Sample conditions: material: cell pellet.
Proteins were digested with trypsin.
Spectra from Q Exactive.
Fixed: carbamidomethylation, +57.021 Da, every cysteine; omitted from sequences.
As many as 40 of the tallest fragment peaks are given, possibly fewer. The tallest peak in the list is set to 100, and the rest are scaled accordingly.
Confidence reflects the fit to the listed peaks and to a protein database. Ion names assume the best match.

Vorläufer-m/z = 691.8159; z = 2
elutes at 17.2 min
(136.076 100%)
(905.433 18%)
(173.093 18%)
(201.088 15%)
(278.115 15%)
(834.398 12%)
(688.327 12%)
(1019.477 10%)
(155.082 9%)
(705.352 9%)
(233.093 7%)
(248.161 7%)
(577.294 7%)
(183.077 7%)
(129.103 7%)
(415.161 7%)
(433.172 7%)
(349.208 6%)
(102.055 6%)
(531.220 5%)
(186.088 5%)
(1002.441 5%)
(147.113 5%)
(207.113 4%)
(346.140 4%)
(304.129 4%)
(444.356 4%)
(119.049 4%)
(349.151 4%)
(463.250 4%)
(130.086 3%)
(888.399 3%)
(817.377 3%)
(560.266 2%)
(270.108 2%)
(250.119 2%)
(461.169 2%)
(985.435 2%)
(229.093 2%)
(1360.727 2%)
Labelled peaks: y1+ +K at 147.113 | y2+ +T at 248.161 | y3+ +T at 349.208 | y4+ +N at 463.250 | y5+ +N at 577.294 | y6+ +Q at 705.352 | y7+ +E at 834.398 | y8+ +A at 905.433 | y9+ +N at 1019.477 | b2+ +EA at 201.088 | y1-H2O+ at 129.103 | y1-NH3+ at 130.086 | y5-NH3+ at 560.266 | y6-NH3+ at 688.327 | y7-NH3+ at 817.377 | y8-NH3+ at 888.399 | y9-NH3+ at 1002.441 | b2-H2O+ at 183.077 | b3-H2O+ at 346.140 | b4-NH3+ at 461.169 | b5-H2O+ at 531.220 | a1+ at 102.055 | a2+ at 173.093 | internal NA at 186.088 | internal NN at 229.093 | internal YN-CO at 250.119 | internal YN at 278.115 | internal AYN at 349.151 | imm. Y at 136.076
Peptide call: EAYNAEQNNTTK
Confidence: very high, 99%
PTMs: none | Formula: C56H87N17O24 | Calculated mass: 1381.6110 Da | Explained intensity: 85% | Backbone bonds with an ion: 10 of 11 | Protein match: Lipoprotein (HMPREF9195_00249, A0AA87NRG9) | Protein positions: 166-177 | Residues the ladder does not order: E1-A2